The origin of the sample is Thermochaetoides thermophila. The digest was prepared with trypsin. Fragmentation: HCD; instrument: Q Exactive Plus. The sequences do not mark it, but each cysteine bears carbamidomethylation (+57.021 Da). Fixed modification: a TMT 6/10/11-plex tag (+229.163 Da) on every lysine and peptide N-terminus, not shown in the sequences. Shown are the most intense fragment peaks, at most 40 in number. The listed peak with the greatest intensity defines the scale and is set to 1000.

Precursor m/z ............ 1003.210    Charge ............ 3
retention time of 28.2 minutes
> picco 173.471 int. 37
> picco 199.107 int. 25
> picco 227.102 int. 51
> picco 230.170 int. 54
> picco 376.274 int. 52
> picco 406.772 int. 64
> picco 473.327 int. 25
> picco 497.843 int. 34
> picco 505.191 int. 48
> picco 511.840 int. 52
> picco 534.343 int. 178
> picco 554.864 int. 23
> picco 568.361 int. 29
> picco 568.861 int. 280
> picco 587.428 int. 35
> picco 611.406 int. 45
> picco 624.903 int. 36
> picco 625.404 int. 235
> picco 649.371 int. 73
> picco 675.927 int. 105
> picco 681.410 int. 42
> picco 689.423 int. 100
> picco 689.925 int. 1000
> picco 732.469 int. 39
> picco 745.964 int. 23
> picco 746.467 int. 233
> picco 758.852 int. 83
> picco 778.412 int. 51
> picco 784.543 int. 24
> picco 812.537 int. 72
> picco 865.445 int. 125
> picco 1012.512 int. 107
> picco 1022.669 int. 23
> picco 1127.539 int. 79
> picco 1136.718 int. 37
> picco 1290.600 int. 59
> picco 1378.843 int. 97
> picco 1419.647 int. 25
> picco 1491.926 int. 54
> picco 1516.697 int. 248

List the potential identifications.
KGPAPLNLEIPEYDFSEDGTK (0.99)

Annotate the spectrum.
376.27 (y1); 534.34 (y3); 649.37 (y4); 778.41 (y5); 865.45 (y6); 1012.51 (y7); 1127.54 (y8); 1290.60 (y9); 1419.65 (y10); 1516.70 (y11); 758.85 (y11^2); 587.43 (b1); 812.54 (b4); 406.77 (b4^2); 1022.67 (b6); 511.84 (b6^2); 1136.72 (b7); 568.86 (b7^2); 625.40 (b8^2); 1378.84 (b9); 689.93 (b9^2); 1491.93 (b10); 746.47 (b10^2); 681.41 (b9-NH3^2); 784.54 (a4); 199.11 (PE-CO internal); 227.10 (PE internal); 505.19 (PEYD internal); 230.17 (whole tag)

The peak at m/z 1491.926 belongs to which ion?
The signal at m/z 1491.926 is annotated b10: the first 10 residues (KGPAPLNLEI), charge 1+.